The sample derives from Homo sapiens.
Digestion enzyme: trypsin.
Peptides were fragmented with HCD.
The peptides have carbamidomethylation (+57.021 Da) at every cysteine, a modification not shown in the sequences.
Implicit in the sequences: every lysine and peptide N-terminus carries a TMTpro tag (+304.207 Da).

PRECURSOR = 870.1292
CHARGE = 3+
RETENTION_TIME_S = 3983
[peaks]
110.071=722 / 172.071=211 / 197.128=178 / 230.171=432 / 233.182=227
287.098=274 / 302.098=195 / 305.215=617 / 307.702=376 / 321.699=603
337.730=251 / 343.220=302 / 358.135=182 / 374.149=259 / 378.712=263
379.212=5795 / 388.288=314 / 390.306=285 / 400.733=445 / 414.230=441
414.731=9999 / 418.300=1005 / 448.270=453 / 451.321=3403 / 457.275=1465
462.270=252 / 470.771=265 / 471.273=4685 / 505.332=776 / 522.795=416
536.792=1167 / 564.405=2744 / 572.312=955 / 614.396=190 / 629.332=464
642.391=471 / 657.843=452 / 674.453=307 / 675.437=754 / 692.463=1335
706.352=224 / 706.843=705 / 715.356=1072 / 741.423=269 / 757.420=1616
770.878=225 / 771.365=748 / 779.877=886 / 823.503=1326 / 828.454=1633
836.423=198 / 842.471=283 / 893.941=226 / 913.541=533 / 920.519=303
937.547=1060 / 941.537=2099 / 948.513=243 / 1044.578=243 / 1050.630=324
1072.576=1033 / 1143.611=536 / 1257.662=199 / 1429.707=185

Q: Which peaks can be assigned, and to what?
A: 451.321 [y1], 564.405 [y2], 692.463 [y3], 823.503 [y4], 937.547 [y5], 1050.630 [y6], 418.300 [b1], 505.332 [b2], 642.391 [b3], 321.699 [b3++], 757.420 [b4], 379.212 [b4++], 828.454 [b5], 414.731 [b5++], 941.537 [b6], 471.273 [b6++], 1072.576 [b7], 536.792 [b7++], 1143.611 [b8], 572.312 [b8++], 1257.662 [b9], 629.332 [b9++], 657.843 [b10++], 1429.707 [b11], 715.356 [b11++], 779.877 [b12++], 836.423 [b13++], 674.453 [y3-H2O], 675.437 [y3-NH3], 920.519 [y5-NH3], 462.270 [b6-H2O++], 706.352 [b11-H2O++], 706.843 [b11-NH3++], 770.878 [b12-H2O++], 771.365 [b12-NH3++], 390.306 [a1], 614.396 [a3], 913.541 [a6], 1044.578 [a7], 172.071 [int(NG)], 287.098 [int(NGD)], 302.098 [int(GDE)], 358.135 [int(ANGD)], 374.149 [int(NMQ)], 110.071 [immonium H], 305.215 [cleaved tag]

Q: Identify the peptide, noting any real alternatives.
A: ISHDALMANGDELNMQLK, 0.99

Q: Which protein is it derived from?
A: Protein fantom (RPGRIP1L, Q68CZ1), residues 301 to 318.